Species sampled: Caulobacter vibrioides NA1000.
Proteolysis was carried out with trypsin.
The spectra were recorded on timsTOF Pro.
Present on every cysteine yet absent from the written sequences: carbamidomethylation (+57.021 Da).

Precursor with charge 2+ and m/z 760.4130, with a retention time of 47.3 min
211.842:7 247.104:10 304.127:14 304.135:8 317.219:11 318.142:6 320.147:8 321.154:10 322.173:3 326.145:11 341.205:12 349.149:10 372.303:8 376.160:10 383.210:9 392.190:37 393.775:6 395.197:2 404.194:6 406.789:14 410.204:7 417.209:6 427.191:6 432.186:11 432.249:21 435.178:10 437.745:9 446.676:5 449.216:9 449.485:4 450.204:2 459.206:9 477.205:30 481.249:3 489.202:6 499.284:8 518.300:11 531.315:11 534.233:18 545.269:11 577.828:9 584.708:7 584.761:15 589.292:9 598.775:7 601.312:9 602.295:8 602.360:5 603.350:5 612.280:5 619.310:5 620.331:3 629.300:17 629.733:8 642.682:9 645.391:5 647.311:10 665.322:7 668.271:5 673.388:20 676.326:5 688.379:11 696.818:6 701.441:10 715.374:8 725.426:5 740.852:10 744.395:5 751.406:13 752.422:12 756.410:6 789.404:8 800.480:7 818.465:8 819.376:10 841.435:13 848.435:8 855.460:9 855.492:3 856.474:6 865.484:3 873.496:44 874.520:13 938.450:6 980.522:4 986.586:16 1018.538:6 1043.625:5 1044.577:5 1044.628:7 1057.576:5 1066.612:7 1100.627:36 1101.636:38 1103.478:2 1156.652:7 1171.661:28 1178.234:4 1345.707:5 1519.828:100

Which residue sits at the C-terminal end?
K = lysine.

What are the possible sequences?
* GAGYAGGILSAAVDGIK (99%)

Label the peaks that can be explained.
317.219 y3; 321.154 a4; 349.149 b4; 432.249 y4; 449.216 a6; 459.206 b6-H2O; 477.205 b6; 531.315 y5; 534.233 b7; 577.828 y13-NH3²⁺; 602.360 y6; 629.300 b8-H2O; 647.311 b8; 673.388 y7; 751.406 parent-H2O²⁺; 855.492 y9-H2O; 856.474 y9-NH3; 873.496 y9; 986.586 y10; 1043.625 y11; 1100.627 y12; 1101.636 y12+i; 1171.661 y13

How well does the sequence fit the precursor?
theoretical_mz=760.4094; error=+4.8 ppm.